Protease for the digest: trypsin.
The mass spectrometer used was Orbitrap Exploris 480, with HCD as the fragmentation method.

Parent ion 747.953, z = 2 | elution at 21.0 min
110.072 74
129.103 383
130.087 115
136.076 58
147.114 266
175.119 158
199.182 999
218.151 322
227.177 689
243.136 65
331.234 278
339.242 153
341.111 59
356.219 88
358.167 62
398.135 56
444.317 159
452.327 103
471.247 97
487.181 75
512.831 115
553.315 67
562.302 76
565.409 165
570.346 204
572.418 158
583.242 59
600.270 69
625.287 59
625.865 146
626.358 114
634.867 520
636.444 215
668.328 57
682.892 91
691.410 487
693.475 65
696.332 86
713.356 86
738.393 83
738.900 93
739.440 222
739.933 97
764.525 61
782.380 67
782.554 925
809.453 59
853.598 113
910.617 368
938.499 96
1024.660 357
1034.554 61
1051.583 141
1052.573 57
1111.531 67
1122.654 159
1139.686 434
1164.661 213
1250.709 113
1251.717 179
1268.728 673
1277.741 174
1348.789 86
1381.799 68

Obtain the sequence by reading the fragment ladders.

Precursor (2+) at m/z 747.953: neutral mass 1493.891 Da.

Take water plus a proton (19.018) as the start and read the y series from the C-terminus:
y1 147.114: +128.096 = K
y2 218.151: +71.037 = A
y3 331.234: +113.083 = L/I
y4 444.317: +113.083 = L/I
y5 572.418: +128.101 = K
y7 782.554: +210.136 = a gap that fits L/I + P (order open)
y8 853.598: +71.044 = A
y9 910.617: +57.019 = G
y10 1024.660: +114.043 = N
y11 1139.686: +115.026 = D
y12 1268.728: +129.042 = E
y13 1381.799: +113.071 = L/I
What is left from the last y ion to MH+: 113.10 = L/I

From the N-terminus, the b series, with one proton (1.007) as its origin:
b2 227.177: +226.170 = tentatively L/I + L/I
b3 356.219: +129.042 = E
b4 471.247: +115.028 = D
b? 713.356: +242.109 = a gap that fits E + L/I, or N + Q (order open)
b? 1051.583: +338.227 = a gap (residues unknown)
b? 1164.661: +113.078 = L/I
b? 1277.741: +113.080 = L/I
b? 1348.789: +71.048 = A
From the final b ion to the whole peptide (MH+ minus water): 128.10 = K

What the steps support is LLEDNGA[210.136 Da]KLLAK; they leave the rest open. L is written for L/I.

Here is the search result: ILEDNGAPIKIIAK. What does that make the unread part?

- PI: calculated 210.137, observed 210.136
The peptide's calculated mass is 1493.882 Da.

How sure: near certain
Peak identities: 129.103 = y1-H2O; 130.087 = y1-NH3; 147.114 = y1; 199.182 = a2; 218.151 = y2; 227.177 = b2; 243.136 = internal LE; 331.234 = y3; 339.242 = internal PIK; 356.219 = b3; 444.317 = y4; 452.327 = internal PIKI; 471.247 = b4; 512.831 = y10 2+; 565.409 = internal PIKII; 570.346 = y11 2+; 572.418 = y5; 625.287 = b6-NH3; 625.865 = y12-H2O 2+; 626.358 = y12-NH3 2+; 634.867 = y12 2+; 636.444 = internal PIKIIA; 682.892 = y13-NH3 2+; 691.410 = y13 2+; 713.356 = b7; 739.440 = precursor-NH3 2+; 782.554 = y7; 853.598 = y8; 910.617 = y9; 1024.660 = y10; 1034.554 = b10-NH3; 1051.583 = b10; 1122.654 = y11-NH3; 1139.686 = y11; 1164.661 = b11; 1250.709 = y12-H2O; 1268.728 = y12; 1277.741 = b12; 1348.789 = b13; 1381.799 = y13